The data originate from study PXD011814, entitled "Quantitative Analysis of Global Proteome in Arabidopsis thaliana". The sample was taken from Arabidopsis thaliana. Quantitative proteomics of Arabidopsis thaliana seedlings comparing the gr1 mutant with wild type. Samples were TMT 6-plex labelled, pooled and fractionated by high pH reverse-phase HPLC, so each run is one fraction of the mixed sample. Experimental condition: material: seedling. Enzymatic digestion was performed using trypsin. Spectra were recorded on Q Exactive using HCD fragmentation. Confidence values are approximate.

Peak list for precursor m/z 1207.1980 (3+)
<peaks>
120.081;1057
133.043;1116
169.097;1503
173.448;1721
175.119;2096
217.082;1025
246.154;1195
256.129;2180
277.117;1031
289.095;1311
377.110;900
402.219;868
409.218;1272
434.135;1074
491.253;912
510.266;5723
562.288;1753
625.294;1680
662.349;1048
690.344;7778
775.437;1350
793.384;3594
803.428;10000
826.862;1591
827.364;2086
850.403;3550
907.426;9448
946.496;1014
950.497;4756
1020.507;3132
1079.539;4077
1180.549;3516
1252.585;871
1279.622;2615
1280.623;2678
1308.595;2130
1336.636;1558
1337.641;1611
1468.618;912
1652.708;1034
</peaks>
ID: [+229.1629]-TC[+57.0215]AQIFEEAGC[+57.0215]DTPASPSC[+57.0215]GAC[+57.0215]LGGPADTYAR (0.99)
Chemical formula: C146[13C]4H232N41[15N]O54S4
Calculated mass: 3618.5686 Da
Precursor error: +1.0 ppm
Cleavages seen: 21 of 31
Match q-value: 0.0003
Measured neutral mass: 3618.572 Da
Order taken from the database: T1-C2, E8-A9, C11-S16, P17-S18, G20-A21, P26-A27
Peak annotations:
* 803.428 = b5
* 907.426 = y9
* 690.344 = b4
* 510.266 = y4
* 950.497 = b6
* 1079.539 = b7
* 793.384 = y7
* 850.403 = y8
* 1180.549 = y11
* 1020.507 = y10
* 1280.623 = b9 isotope
* 1279.622 = b9
* 256.129 = int(PAS)
* 1308.595 = y13
* 175.119 = y1
* 827.364 = y16^2 isotope
* 562.288 = b3
* 625.294 = y5
* 1337.641 = b10 isotope
* 826.862 = y16^2
* 1336.636 = b10
* 169.097 = int(PA)
* 775.437 = a5
* 289.095 = int(AGC[+57.0215])
* 409.218 = y3
* 246.154 = y2
* 133.043 = immonium C(cam)
* 434.135 = int(GC[+57.0215]DT)
* 120.081 = immonium F
* 662.349 = a4
* 1652.708 = y16
* 277.117 = int(FE)
* 217.082 = int(DT)
* 491.253 = b2
* 1468.618 = y14
* 377.110 = int(C[+57.0215]DT)